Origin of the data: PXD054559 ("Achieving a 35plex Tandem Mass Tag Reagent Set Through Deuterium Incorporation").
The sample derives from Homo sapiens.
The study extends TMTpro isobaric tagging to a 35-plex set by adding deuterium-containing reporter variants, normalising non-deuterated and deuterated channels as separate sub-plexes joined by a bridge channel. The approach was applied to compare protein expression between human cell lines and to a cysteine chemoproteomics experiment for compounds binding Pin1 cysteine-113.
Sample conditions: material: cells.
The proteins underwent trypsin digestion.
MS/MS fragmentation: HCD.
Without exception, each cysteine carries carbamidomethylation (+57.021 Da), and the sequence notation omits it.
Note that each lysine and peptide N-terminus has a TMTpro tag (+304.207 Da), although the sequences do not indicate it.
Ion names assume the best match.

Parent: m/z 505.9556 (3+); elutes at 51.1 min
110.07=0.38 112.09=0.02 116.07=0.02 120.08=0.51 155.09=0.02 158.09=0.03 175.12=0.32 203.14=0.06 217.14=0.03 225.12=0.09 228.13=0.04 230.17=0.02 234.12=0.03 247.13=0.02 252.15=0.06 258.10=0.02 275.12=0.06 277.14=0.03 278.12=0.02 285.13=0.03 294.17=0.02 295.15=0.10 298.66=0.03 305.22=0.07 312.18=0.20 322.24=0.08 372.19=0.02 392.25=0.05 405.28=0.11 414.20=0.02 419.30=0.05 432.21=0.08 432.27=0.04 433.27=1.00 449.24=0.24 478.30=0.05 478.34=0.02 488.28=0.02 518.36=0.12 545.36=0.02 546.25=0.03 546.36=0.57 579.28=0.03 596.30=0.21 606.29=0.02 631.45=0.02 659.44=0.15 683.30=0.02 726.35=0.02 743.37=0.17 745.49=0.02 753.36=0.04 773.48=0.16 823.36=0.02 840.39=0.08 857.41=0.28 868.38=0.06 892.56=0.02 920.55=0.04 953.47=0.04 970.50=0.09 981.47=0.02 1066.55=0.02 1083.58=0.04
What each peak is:
- 433.27: b1
- 546.36: b2
- 120.08: imm. F
- 110.07: imm. H
- 175.12: y1
- 857.41: y6
- 449.24: y3
- 596.30: y4
- 312.18: y2
- 743.37: y5
- 773.48: b4
- 659.44: b3
- 518.36: a2
- 405.28: a1
- 295.15: y2-17
- 970.50: y7
- 225.12: y3^2
- 840.39: y6-17
- 432.21: y3-17
- 305.22: intact tag
- 275.12: internal HH
- 953.47: y7-17
- 1083.58: y8
- 228.13: internal LN
- 920.55: b5
- 298.66: y4^2
- 579.28: y4-17
- 158.09: y1-17
- 546.25: internal NFFH
- 285.13: internal FH
- 726.35: y5-17
- 745.49: a4
- 294.17: y2-18
- 112.09: imm. R-17
- 631.45: a3
- 372.19: y5^2
- 1066.55: y8-17
- 247.13: internal HH-28
- 892.56: a5
Rank 1: QILNFFHHR, probability 99%
Mods: only the fixed ones; Precursor mass error: +1.2 ppm; Matched intensity: 86%; Bond coverage: 8 of 8; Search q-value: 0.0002; Protein match: RAB7A-interacting MON1-CCZ1 complex subunit 1 (RIMOC1, A6NDU8)